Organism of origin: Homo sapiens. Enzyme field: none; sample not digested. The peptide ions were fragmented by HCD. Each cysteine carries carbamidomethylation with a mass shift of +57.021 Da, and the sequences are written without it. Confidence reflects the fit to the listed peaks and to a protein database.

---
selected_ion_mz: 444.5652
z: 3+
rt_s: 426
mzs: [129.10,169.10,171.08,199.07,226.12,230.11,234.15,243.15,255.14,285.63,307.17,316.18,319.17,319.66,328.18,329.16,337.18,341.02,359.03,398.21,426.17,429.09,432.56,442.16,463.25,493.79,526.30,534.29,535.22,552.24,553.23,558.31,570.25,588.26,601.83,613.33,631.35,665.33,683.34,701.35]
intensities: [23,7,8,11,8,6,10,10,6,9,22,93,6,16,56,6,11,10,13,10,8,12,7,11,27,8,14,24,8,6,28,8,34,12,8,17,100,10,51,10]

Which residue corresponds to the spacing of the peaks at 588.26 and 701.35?
The residue mass of leucine or isoleucine (L/I) is 113.08, which matches the gap of 113.09.

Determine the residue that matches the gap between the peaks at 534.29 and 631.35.
The gap comes to 97.06. The residue that fits is proline (P), residue mass 97.05.

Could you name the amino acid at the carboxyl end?
It is serine (S).

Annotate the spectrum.
| m/z | ion |
|---|---|
| 169.10 | internal-PA |
| 199.07 | b2-H2O+ |
| 230.11 | internal-TQ |
| 234.15 | y2+ |
| 243.15 | internal-NK |
| 285.63 | b5-H2O++ |
| 307.17 | y6-H2O++ |
| 316.18 | y6++ |
| 398.21 | internal-PATQ |
| 442.16 | b4-H2O+ |
| 463.25 | y4+ |
| 493.79 | y9++ |
| 526.30 | internal-PATQK |
| 534.29 | y5+ |
| 558.31 | y10++ |
| 570.25 | b5-H2O+ |
| 588.26 | b5+ |
| 601.83 | y11++ |
| 613.33 | y6-H2O+ |
| 631.35 | y6+ |
| 683.34 | b6-H2O+ |
| 701.35 | b6+ |

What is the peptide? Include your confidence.
1. ESENKIPATQKS: 0.99

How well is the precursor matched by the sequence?
Since the calculated m/z is 444.5649, the error works out to +0.7 ppm.

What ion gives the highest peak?
At m/z 631.35: y6+, corresponding to the last 6 residues (PATQKS), charge 1+.

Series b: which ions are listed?
b5 and b6.